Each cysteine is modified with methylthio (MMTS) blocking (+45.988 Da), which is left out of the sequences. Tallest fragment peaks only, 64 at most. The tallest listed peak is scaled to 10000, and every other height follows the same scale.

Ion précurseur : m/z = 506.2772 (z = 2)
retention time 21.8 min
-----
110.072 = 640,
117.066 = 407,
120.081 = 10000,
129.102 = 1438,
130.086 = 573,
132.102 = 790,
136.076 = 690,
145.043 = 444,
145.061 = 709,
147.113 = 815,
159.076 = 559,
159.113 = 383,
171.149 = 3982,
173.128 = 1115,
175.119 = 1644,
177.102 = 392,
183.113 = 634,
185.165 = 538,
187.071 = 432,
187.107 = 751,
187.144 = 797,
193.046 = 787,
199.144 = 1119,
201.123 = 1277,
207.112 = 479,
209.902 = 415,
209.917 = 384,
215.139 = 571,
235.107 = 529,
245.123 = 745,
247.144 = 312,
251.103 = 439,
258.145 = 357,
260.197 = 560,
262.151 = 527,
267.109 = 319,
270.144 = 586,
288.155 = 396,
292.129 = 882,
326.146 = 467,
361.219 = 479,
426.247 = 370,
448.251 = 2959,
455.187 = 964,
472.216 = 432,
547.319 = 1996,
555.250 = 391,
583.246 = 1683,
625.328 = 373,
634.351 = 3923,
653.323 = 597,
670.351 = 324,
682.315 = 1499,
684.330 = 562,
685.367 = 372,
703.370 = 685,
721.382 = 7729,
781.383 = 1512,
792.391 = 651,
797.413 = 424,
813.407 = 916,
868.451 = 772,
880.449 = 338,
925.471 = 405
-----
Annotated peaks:
mz,ion
132.102,y1
625.328,y5
813.407,y7
199.144,b2
653.323,b6
781.383,b7
880.449,b8
171.149,a2
110.072,imm(H)
Sequence: VVSTHEQVL
Conf.: toss-up, 55%

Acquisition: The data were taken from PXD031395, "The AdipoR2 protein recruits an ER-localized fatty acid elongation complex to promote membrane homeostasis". Species listed for the study: Caenorhabditis elegans and Homo sapiens. Experimental condition: strain: HEK293; material: cells; genotype: HA::AdipoR2 stable expression; extract: anti-HA immunoprecipitate; method: Q Exactive HF, HCD. Enzyme: trypsin. Peptide fragmentation: HCD.